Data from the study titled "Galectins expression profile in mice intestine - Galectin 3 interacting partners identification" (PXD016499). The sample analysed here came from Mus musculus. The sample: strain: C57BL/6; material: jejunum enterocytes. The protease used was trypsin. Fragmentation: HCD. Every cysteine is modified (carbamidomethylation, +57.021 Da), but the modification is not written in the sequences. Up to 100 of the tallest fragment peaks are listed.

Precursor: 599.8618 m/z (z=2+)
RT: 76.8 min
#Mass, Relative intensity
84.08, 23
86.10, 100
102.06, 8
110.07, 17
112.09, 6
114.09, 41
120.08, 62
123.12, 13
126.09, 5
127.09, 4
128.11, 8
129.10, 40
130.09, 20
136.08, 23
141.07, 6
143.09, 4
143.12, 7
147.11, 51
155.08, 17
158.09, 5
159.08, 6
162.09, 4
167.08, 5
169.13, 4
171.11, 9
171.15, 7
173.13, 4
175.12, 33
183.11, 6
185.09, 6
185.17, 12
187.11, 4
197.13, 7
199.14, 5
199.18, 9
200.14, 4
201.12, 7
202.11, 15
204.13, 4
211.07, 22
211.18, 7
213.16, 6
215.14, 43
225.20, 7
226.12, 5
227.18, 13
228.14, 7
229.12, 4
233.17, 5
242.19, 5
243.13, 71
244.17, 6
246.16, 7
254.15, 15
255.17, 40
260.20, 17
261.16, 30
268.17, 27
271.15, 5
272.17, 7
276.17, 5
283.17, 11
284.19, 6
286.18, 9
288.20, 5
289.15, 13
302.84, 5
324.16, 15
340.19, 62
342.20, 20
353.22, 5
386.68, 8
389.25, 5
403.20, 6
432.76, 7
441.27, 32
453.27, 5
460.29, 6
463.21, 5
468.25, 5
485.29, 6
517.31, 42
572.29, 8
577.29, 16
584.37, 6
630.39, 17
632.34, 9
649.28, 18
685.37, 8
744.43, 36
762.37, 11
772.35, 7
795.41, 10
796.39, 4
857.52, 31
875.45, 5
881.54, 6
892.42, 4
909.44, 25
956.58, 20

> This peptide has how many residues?
Number of residues: 11.

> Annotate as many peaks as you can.
immonium L/I at 86.10; immonium E at 102.06; immonium R-NH3 at 112.09; y1-NH3 at 158.09; y1 at 175.12; a2 at 215.14; b2 at 243.13; internal ALT-H2O at 268.17; y2 at 276.17; internal ALT at 286.18; b3 at 342.20; y3 at 389.25; y4 at 460.29; y5 at 517.31; y6 at 630.39; y7 at 744.43; y8 at 857.52; y9 at 956.58

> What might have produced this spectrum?
* LEVLNLGALTR (99%)

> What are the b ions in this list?
b2 and b3.

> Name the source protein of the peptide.
PH domain leucine-rich repeat-containing protein phosphatase 2 (Phlpp2, Q8BXA7), residues 400 to 410.